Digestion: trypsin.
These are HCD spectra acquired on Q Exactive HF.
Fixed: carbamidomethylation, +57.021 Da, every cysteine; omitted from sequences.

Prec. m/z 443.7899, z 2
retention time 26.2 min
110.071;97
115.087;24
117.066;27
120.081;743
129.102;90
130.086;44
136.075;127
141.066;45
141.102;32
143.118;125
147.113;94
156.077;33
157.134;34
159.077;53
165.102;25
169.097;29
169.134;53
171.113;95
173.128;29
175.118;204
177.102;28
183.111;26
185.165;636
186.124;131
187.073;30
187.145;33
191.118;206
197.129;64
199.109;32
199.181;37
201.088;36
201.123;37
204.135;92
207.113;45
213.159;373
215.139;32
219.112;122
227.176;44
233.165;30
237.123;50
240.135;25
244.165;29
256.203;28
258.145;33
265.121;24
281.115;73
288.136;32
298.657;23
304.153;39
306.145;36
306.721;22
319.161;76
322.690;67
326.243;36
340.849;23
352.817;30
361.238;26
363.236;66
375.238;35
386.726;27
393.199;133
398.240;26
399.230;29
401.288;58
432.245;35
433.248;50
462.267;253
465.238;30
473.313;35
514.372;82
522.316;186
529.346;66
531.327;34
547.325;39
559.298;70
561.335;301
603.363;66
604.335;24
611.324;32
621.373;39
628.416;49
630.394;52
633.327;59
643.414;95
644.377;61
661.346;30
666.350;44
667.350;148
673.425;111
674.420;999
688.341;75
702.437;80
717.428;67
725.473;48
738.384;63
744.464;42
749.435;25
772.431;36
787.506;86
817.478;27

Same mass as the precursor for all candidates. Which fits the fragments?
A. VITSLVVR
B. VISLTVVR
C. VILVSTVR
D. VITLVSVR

Answer: C, VILVSTVR. Matches among the b and y ions: 4 for A, 4 for B, 8 for C and 4 for D.

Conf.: 99%
Explained peaks: 175.118 y(1) | 185.165 a(2) | 213.159 b(2) | 326.243 b(3) | 375.238 y(3) | 462.267 y(4) | 561.335 y(5) | 674.420 y(6) | 787.506 y(7)